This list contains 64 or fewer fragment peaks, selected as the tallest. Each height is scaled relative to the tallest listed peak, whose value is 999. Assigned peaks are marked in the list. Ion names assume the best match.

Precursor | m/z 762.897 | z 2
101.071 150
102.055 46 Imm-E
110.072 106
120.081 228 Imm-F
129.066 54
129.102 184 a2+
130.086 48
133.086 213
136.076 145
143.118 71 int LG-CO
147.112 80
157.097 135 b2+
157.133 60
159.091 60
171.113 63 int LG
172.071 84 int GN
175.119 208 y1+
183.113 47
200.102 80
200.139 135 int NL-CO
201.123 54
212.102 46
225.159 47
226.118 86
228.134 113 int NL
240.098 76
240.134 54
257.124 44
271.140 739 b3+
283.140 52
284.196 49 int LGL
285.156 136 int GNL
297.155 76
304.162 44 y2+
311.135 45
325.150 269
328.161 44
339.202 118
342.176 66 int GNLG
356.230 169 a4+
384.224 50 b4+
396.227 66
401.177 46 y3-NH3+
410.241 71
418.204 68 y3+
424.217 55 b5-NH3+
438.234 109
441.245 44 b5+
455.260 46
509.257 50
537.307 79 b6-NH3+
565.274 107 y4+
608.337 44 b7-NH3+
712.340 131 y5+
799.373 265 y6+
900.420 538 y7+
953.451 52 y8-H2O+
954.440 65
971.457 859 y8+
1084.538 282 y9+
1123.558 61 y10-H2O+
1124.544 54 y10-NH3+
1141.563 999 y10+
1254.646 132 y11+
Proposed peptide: VGNLGLATSFFNER
Confidence: 99%
Formula: C68H105N19O21
Intensity explained: 72%
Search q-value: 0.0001
Source protein: ATP-dependent RNA helicase DDX3X (DDX3X, O00571)
Protein positions: 535-548
Order taken from the database: V1-G2

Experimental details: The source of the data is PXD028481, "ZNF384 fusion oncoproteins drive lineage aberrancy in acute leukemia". Sample organism: Homo sapiens. Cleaved with trypsin. Instrument used: Q Exactive. Fragmentation used: HCD.